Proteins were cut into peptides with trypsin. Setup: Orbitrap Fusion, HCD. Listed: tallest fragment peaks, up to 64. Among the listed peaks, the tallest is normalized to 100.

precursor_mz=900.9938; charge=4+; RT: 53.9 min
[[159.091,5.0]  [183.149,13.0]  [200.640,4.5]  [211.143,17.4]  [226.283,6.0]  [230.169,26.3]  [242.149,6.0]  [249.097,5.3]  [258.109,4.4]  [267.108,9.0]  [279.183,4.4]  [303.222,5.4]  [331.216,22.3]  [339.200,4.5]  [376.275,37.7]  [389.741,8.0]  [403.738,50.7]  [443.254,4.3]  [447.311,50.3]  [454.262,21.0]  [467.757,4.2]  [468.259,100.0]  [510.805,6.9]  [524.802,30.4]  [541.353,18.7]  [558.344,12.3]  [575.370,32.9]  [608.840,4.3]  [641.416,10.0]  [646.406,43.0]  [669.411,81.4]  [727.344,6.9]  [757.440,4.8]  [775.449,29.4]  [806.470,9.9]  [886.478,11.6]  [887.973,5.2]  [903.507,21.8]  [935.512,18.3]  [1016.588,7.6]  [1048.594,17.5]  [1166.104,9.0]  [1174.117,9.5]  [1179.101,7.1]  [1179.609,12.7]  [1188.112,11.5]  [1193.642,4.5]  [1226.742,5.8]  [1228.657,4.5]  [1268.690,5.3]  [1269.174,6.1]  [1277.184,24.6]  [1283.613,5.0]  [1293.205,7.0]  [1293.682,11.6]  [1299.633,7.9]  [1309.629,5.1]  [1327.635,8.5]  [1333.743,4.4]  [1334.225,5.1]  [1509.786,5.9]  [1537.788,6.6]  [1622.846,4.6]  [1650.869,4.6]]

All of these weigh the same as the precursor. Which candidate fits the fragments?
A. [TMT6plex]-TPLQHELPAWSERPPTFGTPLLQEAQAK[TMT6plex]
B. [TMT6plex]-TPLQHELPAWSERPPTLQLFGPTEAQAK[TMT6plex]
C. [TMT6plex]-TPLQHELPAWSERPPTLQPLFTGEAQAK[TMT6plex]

(A)
The b and y ions that match come to 21 for A, 19 for B and 19 for C.

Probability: 0.99
Fragment assignments: 159.091 is imm. W; 183.149 is internal PL-CO; 211.143 is internal PL; 230.169 is cleaved tag; 242.149 is internal LQ; 249.097 is internal HE-H2O; 258.109 is internal QE; 267.108 is internal HE; 303.222 is a1; 331.216 is b1; 339.200 is internal PLQ; 376.275 is y1; 403.738 is b5(2+); 443.254 is y6-H2O(2+); 447.311 is y2; 468.259 is b6(2+); 524.802 is b7(2+); 541.353 is b3; 558.344 is y3-NH3; 575.370 is y3; 608.840 is b9(2+); 641.416 is a4; 646.406 is y4; 669.411 is b4; 757.440 is y5-H2O; 775.449 is y5; 806.470 is b5; 886.478 is y6-NH3; 887.973 is b13(2+); 903.507 is y6; 935.512 is b6; 1016.588 is y7; 1048.594 is b7; 1179.609 is b19-NH3(2+); 1188.112 is b19(2+); 1228.657 is y20(2+); 1277.184 is y21(2+)